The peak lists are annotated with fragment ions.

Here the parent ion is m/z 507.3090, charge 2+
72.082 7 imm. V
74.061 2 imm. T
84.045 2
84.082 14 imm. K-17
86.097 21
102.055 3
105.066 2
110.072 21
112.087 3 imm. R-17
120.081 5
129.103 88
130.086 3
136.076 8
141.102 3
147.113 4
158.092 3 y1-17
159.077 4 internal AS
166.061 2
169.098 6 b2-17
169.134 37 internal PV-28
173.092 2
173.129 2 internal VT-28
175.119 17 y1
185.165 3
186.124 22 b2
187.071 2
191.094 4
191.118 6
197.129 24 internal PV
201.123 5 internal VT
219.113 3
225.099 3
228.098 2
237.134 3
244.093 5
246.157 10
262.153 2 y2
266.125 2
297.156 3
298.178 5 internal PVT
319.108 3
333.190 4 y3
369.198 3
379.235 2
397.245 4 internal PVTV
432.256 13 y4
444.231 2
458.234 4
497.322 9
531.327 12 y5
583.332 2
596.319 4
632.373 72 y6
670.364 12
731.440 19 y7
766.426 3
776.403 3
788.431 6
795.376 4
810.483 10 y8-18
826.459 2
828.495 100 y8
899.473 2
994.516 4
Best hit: GKPVTVVASR (99%)
Modifications: none
Calculated monoisotopic mass: 1012.6029 Da
Matched intensity: 58%
Bonds covered: 8 of 9
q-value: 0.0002
Species: Streptomyces rimosus

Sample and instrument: The analysed material came from Streptomyces rimosus subsp. rimosus. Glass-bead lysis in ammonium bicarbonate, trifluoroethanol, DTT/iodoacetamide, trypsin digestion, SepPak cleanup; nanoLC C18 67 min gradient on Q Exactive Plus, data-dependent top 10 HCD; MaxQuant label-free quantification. Experimental condition: material: cells. Protease used: trypsin. Where isotope peaks gave a fragment's charge, it was converted to its singly charged m/z.